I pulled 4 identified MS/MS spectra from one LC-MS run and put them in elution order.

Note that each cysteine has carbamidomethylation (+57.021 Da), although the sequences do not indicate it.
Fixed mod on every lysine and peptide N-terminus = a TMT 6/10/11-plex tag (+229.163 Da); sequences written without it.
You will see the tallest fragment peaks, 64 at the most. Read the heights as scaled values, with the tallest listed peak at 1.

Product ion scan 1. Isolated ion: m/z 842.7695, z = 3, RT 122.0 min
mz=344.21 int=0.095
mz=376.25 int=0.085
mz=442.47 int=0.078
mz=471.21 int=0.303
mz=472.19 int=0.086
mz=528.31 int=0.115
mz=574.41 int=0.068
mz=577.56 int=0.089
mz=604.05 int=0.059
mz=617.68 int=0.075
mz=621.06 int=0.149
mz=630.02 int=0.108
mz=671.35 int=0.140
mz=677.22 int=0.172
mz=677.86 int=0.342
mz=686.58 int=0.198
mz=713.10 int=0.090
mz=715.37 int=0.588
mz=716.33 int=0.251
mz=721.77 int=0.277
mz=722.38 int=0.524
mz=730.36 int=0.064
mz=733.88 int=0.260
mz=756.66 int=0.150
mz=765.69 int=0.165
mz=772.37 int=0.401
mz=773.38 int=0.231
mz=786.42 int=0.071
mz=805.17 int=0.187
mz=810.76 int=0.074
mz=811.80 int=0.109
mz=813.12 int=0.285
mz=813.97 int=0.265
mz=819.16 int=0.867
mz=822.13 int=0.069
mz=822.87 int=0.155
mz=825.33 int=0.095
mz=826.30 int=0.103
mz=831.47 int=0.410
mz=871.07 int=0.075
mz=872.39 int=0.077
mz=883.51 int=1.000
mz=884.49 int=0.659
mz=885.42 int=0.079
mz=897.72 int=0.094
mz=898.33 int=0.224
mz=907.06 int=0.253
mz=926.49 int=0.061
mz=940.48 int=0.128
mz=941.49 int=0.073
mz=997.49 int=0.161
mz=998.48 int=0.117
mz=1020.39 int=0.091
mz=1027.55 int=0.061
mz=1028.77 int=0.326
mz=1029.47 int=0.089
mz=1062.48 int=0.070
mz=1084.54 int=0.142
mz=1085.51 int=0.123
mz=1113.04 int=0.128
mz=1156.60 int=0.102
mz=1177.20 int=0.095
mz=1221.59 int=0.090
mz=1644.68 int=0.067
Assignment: NPSPFPASSGSLASNPAPFPAGAR (99%)
PTMs: only the fixed ones
Explained intensity: 53%
Fragment annotation:
mz=344.21 int=0.095 "b(1)"
mz=376.25 int=0.085 "?"
mz=442.47 int=0.078 "y(9)(2+)"
mz=471.21 int=0.303 "y(5)"
mz=472.19 int=0.086 "y(5)+i"
mz=528.31 int=0.115 "b(3)"
mz=574.41 int=0.068 "?"
mz=577.56 int=0.089 "?"
mz=604.05 int=0.059 "?"
mz=617.68 int=0.075 "?"
mz=621.06 int=0.149 "?"
mz=630.02 int=0.108 "b(11)(2+)"
mz=671.35 int=0.140 "?"
mz=677.22 int=0.172 "?"
mz=677.86 int=0.342 "?"
mz=686.58 int=0.198 "b(12)(2+)"
mz=713.10 int=0.090 "b(13)-H2O(2+)"
mz=715.37 int=0.588 "y(7)"
mz=716.33 int=0.251 "y(7)+i"
mz=721.77 int=0.277 "b(13)(2+)"
mz=722.38 int=0.524 "?"
mz=730.36 int=0.064 "?"
mz=733.88 int=0.260 "?"
mz=756.66 int=0.150 "b(14)-H2O(2+)"
mz=765.69 int=0.165 "b(14)(2+)"
mz=772.37 int=0.401 "b(5)"
mz=773.38 int=0.231 "b(5)+i"
mz=786.42 int=0.071 "y(8)"
mz=805.17 int=0.187 "?"
mz=810.76 int=0.074 "?"
mz=811.80 int=0.109 "?"
mz=813.12 int=0.285 "?"
mz=813.97 int=0.265 "?"
mz=819.16 int=0.867 "?"
mz=822.13 int=0.069 "?"
mz=822.87 int=0.155 "b(15)(2+)"
mz=825.33 int=0.095 "?"
mz=826.30 int=0.103 "?"
mz=831.47 int=0.410 "?"
mz=871.07 int=0.075 "b(16)(2+)"
mz=872.39 int=0.077 "?"
mz=883.51 int=1.000 "y(9)"
mz=884.49 int=0.659 "y(9)+i"
mz=885.42 int=0.079 "?"
mz=897.72 int=0.094 "b(17)-H2O(2+)"
mz=898.33 int=0.224 "?"
mz=907.06 int=0.253 "?"
mz=926.49 int=0.061 "?"
mz=940.48 int=0.128 "b(7)"
mz=941.49 int=0.073 "b(7)+i"
mz=997.49 int=0.161 "y(10)"
mz=998.48 int=0.117 "y(10)+i"
mz=1020.39 int=0.091 "?"
mz=1027.55 int=0.061 "b(8)"
mz=1028.77 int=0.326 "b(19)(2+)"
mz=1029.47 int=0.089 "?"
mz=1062.48 int=0.070 "?"
mz=1084.54 int=0.142 "y(11)"
mz=1085.51 int=0.123 "y(11)+i"
mz=1113.04 int=0.128 "b(21)(2+)"
mz=1156.60 int=0.102 "?"
mz=1177.20 int=0.095 "?"
mz=1221.59 int=0.090 "?"
mz=1644.68 int=0.067 "?"

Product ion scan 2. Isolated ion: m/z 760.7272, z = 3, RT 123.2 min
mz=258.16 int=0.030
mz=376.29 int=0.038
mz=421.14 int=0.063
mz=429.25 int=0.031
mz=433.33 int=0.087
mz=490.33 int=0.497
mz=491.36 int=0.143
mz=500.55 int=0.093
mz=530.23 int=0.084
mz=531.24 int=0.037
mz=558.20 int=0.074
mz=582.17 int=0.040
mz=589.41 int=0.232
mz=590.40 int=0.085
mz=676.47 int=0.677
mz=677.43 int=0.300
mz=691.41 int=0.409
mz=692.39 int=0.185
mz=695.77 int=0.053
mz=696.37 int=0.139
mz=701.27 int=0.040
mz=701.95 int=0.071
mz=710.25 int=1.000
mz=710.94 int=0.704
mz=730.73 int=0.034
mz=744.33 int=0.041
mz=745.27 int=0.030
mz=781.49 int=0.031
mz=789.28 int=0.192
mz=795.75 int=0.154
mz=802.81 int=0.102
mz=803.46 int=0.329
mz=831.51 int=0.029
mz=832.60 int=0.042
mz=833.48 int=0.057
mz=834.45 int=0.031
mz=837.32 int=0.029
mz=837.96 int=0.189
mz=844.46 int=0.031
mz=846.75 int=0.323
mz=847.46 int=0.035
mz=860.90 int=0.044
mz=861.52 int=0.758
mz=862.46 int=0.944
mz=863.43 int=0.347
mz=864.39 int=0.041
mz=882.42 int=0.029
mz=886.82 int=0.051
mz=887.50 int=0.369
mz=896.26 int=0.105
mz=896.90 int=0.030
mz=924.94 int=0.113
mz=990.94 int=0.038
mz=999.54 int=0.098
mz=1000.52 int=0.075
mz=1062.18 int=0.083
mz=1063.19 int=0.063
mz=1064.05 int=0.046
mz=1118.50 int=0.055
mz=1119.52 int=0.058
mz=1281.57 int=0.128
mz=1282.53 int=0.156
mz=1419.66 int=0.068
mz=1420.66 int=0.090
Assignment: AGAFDAVPCYHWSVGGK (99%)
PTMs: only the fixed ones
Explained intensity: 66%
Fragment annotation:
mz=258.16 int=0.030 "?"
mz=376.29 int=0.038 "y(1)"
mz=421.14 int=0.063 "?"
mz=429.25 int=0.031 "b(3)"
mz=433.33 int=0.087 "y(2)"
mz=490.33 int=0.497 "y(3)"
mz=491.36 int=0.143 "y(3)+i"
mz=500.55 int=0.093 "y(7)(2+)"
mz=530.23 int=0.084 "?"
mz=531.24 int=0.037 "?"
mz=558.20 int=0.074 "?"
mz=582.17 int=0.040 "?"
mz=589.41 int=0.232 "y(4)"
mz=590.40 int=0.085 "y(4)+i"
mz=676.47 int=0.677 "y(5)"
mz=677.43 int=0.300 "y(5)+i"
mz=691.41 int=0.409 "b(5)"
mz=692.39 int=0.185 "b(5)+i"
mz=695.77 int=0.053 "?"
mz=696.37 int=0.139 "?"
mz=701.27 int=0.040 "?"
mz=701.95 int=0.071 "?"
mz=710.25 int=1.000 "y(10)(2+) or b(11)(2+)"
mz=710.94 int=0.704 "?"
mz=730.73 int=0.034 "?"
mz=744.33 int=0.041 "b(6)-H2O"
mz=745.27 int=0.030 "?"
mz=781.49 int=0.031 "?"
mz=789.28 int=0.192 "?"
mz=795.75 int=0.154 "y(12)(2+)"
mz=802.81 int=0.102 "b(12)(2+)"
mz=803.46 int=0.329 "?"
mz=831.51 int=0.029 "?"
mz=832.60 int=0.042 "?"
mz=833.48 int=0.057 "a(7)"
mz=834.45 int=0.031 "?"
mz=837.32 int=0.029 "?"
mz=837.96 int=0.189 "?"
mz=844.46 int=0.031 "?"
mz=846.75 int=0.323 "b(13)(2+)"
mz=847.46 int=0.035 "?"
mz=860.90 int=0.044 "?"
mz=861.52 int=0.758 "b(7)"
mz=862.46 int=0.944 "y(6)"
mz=863.43 int=0.347 "y(6)+i"
mz=864.39 int=0.041 "?"
mz=882.42 int=0.029 "?"
mz=886.82 int=0.051 "?"
mz=887.50 int=0.369 "?"
mz=896.26 int=0.105 "b(14)(2+)"
mz=896.90 int=0.030 "?"
mz=924.94 int=0.113 "?"
mz=990.94 int=0.038 "?"
mz=999.54 int=0.098 "y(7)"
mz=1000.52 int=0.075 "y(7)+i"
mz=1062.18 int=0.083 "?"
mz=1063.19 int=0.063 "?"
mz=1064.05 int=0.046 "?"
mz=1118.50 int=0.055 "b(9)"
mz=1119.52 int=0.058 "?"
mz=1281.57 int=0.128 "b(10)"
mz=1282.53 int=0.156 "?"
mz=1419.66 int=0.068 "y(10)"
mz=1420.66 int=0.090 "?"

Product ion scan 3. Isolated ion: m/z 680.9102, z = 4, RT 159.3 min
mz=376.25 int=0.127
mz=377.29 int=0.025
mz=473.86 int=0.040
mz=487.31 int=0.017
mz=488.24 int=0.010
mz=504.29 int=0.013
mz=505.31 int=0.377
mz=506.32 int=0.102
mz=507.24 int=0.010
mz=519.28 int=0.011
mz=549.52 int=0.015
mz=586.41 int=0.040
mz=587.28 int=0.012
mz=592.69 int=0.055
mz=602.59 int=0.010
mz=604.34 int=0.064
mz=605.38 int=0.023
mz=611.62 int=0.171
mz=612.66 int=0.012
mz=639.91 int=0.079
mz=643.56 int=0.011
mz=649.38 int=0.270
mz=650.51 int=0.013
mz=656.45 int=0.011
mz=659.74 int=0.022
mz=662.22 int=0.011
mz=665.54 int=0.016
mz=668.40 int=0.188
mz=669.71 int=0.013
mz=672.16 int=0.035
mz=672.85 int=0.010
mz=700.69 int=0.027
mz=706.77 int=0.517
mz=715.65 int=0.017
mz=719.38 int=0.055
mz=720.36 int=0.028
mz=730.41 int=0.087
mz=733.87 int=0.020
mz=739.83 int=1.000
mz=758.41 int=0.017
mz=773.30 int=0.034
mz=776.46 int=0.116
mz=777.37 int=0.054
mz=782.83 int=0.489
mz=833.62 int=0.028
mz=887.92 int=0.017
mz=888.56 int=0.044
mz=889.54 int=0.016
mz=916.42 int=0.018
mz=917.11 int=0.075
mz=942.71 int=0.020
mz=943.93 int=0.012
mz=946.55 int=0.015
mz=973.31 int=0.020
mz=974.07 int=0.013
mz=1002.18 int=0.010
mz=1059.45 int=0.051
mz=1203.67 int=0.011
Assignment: KPGHILVLLDTEGLGDVEK (99%)
PTMs: only the fixed ones
Explained intensity: 80%
Fragment annotation:
mz=376.25 int=0.127 "y(1)"
mz=377.29 int=0.025 "y(1)+i"
mz=473.86 int=0.040 "y(7)(2+)"
mz=487.31 int=0.017 "?"
mz=488.24 int=0.010 "?"
mz=504.29 int=0.013 "?"
mz=505.31 int=0.377 "y(2)"
mz=506.32 int=0.102 "y(2)+i"
mz=507.24 int=0.010 "?"
mz=519.28 int=0.011 "?"
mz=549.52 int=0.015 "?"
mz=586.41 int=0.040 "y(3)-H2O"
mz=587.28 int=0.012 "y(3)-H2O+i"
mz=592.69 int=0.055 "?"
mz=602.59 int=0.010 "?"
mz=604.34 int=0.064 "y(3)"
mz=605.38 int=0.023 "y(3)+i"
mz=611.62 int=0.171 "b(13)(3+)"
mz=612.66 int=0.012 "?"
mz=639.91 int=0.079 "?"
mz=643.56 int=0.011 "?"
mz=649.38 int=0.270 "b(14)(3+)"
mz=650.51 int=0.013 "?"
mz=656.45 int=0.011 "?"
mz=659.74 int=0.022 "?"
mz=662.22 int=0.011 "?"
mz=665.54 int=0.016 "?"
mz=668.40 int=0.188 "b(15)(3+)"
mz=669.71 int=0.013 "?"
mz=672.16 int=0.035 "?"
mz=672.85 int=0.010 "?"
mz=700.69 int=0.027 "?"
mz=706.77 int=0.517 "b(16)(3+) or b(9)-H2O(2+)"
mz=715.65 int=0.017 "?"
mz=719.38 int=0.055 "y(4)"
mz=720.36 int=0.028 "y(4)+i"
mz=730.41 int=0.087 "?"
mz=733.87 int=0.020 "?"
mz=739.83 int=1.000 "b(17)(3+)"
mz=758.41 int=0.017 "?"
mz=773.30 int=0.034 "?"
mz=776.46 int=0.116 "y(5)"
mz=777.37 int=0.054 "y(5)+i"
mz=782.83 int=0.489 "b(18)(3+)"
mz=833.62 int=0.028 "?"
mz=887.92 int=0.017 "?"
mz=888.56 int=0.044 "?"
mz=889.54 int=0.016 "?"
mz=916.42 int=0.018 "?"
mz=917.11 int=0.075 "?"
mz=942.71 int=0.020 "?"
mz=943.93 int=0.012 "?"
mz=946.55 int=0.015 "?"
mz=973.31 int=0.020 "b(14)(2+)"
mz=974.07 int=0.013 "?"
mz=1002.18 int=0.010 "?"
mz=1059.45 int=0.051 "?"
mz=1203.67 int=0.011 "?"

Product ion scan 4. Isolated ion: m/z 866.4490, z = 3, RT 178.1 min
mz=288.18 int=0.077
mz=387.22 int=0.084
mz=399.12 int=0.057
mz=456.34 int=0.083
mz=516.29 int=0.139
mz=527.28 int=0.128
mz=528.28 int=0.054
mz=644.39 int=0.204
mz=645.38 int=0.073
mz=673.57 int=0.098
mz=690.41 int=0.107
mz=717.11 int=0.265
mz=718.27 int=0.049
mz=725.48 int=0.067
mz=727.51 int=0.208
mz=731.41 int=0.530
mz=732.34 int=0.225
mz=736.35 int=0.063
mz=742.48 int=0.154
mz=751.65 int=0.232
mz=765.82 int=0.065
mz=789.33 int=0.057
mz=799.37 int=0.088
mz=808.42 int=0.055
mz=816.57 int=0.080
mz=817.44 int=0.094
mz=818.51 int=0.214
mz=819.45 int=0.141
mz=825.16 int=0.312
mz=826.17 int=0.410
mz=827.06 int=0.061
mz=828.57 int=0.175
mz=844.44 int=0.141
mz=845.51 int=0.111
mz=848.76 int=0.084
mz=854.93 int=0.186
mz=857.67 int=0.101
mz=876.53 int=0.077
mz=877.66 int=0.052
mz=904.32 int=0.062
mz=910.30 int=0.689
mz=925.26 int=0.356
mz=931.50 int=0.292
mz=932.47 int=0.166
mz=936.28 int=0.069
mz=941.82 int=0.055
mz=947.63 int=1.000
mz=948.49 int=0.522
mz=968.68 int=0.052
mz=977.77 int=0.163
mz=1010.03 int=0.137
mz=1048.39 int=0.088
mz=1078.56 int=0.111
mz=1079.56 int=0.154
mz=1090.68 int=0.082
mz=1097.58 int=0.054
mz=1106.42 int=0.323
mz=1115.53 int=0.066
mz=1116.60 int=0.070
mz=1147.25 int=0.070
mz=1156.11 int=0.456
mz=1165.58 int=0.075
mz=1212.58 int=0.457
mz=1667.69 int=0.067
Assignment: LIAYQEPADDSSFSLSQEVLR (99%)
PTMs: only the fixed ones
Explained intensity: 64%
Fragment annotation:
mz=288.18 int=0.077 "y(2)"
mz=387.22 int=0.084 "y(3)"
mz=399.12 int=0.057 "?"
mz=456.34 int=0.083 "b(2)"
mz=516.29 int=0.139 "y(4)"
mz=527.28 int=0.128 "b(3)"
mz=528.28 int=0.054 "b(3)+i"
mz=644.39 int=0.204 "y(5)"
mz=645.38 int=0.073 "y(5)+i"
mz=673.57 int=0.098 "b(10)(2+)"
mz=690.41 int=0.107 "b(4)"
mz=717.11 int=0.265 "b(11)(2+)"
mz=718.27 int=0.049 "?"
mz=725.48 int=0.067 "?"
mz=727.51 int=0.208 "?"
mz=731.41 int=0.530 "y(6)"
mz=732.34 int=0.225 "y(6)+i"
mz=736.35 int=0.063 "?"
mz=742.48 int=0.154 "?"
mz=751.65 int=0.232 "b(12)-H2O(2+)"
mz=765.82 int=0.065 "?"
mz=789.33 int=0.057 "?"
mz=799.37 int=0.088 "?"
mz=808.42 int=0.055 "?"
mz=816.57 int=0.080 "?"
mz=817.44 int=0.094 "?"
mz=818.51 int=0.214 "b(5)"
mz=819.45 int=0.141 "b(5)+i"
mz=825.16 int=0.312 "b(13)-H2O(2+)"
mz=826.17 int=0.410 "y(15)(2+)"
mz=827.06 int=0.061 "?"
mz=828.57 int=0.175 "?"
mz=844.44 int=0.141 "y(7)"
mz=845.51 int=0.111 "?"
mz=848.76 int=0.084 "?"
mz=854.93 int=0.186 "?"
mz=857.67 int=0.101 "?"
mz=876.53 int=0.077 "?"
mz=877.66 int=0.052 "?"
mz=904.32 int=0.062 "?"
mz=910.30 int=0.689 "?"
mz=925.26 int=0.356 "b(15)-H2O(2+)"
mz=931.50 int=0.292 "y(8)"
mz=932.47 int=0.166 "y(8)+i"
mz=936.28 int=0.069 "?"
mz=941.82 int=0.055 "?"
mz=947.63 int=1.000 "b(6)"
mz=948.49 int=0.522 "b(6)+i"
mz=968.68 int=0.052 "b(16)-H2O(2+)"
mz=977.77 int=0.163 "b(16)(2+)"
mz=1010.03 int=0.137 "?"
mz=1048.39 int=0.088 "?"
mz=1078.56 int=0.111 "y(9)"
mz=1079.56 int=0.154 "?"
mz=1090.68 int=0.082 "?"
mz=1097.58 int=0.054 "?"
mz=1106.42 int=0.323 "b(18)(2+)"
mz=1115.53 int=0.066 "b(8)"
mz=1116.60 int=0.070 "?"
mz=1147.25 int=0.070 "?"
mz=1156.11 int=0.456 "?"
mz=1165.58 int=0.075 "y(10)"
mz=1212.58 int=0.457 "b(20)(2+)"
mz=1667.69 int=0.067 "?"

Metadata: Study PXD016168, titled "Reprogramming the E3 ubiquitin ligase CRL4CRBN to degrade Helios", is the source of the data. The sample comes from Homo sapiens. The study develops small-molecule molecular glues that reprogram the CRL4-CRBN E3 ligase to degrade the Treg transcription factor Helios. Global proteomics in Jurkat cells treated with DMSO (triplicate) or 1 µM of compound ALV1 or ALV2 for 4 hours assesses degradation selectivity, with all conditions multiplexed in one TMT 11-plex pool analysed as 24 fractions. The digest was prepared with trypsin. Acquired on Orbitrap Fusion Lumos with CID. MS2 resolution: low (0.5 m/z tolerance).